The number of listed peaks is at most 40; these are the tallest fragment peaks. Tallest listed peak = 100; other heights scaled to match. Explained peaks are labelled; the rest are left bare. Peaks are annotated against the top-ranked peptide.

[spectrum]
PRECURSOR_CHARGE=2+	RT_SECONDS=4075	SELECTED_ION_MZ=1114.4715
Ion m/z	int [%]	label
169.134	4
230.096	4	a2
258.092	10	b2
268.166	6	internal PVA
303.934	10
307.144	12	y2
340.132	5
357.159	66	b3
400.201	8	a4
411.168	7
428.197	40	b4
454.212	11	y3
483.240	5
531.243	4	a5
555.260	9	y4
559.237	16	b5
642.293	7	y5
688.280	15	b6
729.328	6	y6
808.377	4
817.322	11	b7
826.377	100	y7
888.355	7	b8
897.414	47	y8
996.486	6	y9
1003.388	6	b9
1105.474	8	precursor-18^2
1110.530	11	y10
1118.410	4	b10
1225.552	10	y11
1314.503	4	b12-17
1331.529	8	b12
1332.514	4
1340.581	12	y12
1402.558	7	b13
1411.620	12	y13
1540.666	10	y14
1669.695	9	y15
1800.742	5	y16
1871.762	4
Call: C[+57.0215]PVAMEEADDNVAPSSTFC[+57.0215]K
ID confidence: very high
Other contenders: nothing close
Mods: carbamidomethylation on C1 and carbamidomethylation on C19 | Chemical formula: C91H142N24O35S3 | Calculated monoisotopic mass: 2226.9232 Da | Protein: Beta-arrestin-1 (Arrb1, Q8BWG8) | Organism: Mus musculus

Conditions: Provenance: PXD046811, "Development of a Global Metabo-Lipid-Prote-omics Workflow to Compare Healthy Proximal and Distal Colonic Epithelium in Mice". Source species: Mus musculus. Sample conditions: genotype: wild type; health: healthy. Enzyme used for proteolysis: trypsin. Spectra were acquired by HCD fragmentation; the instrument was Q Exactive HF-X.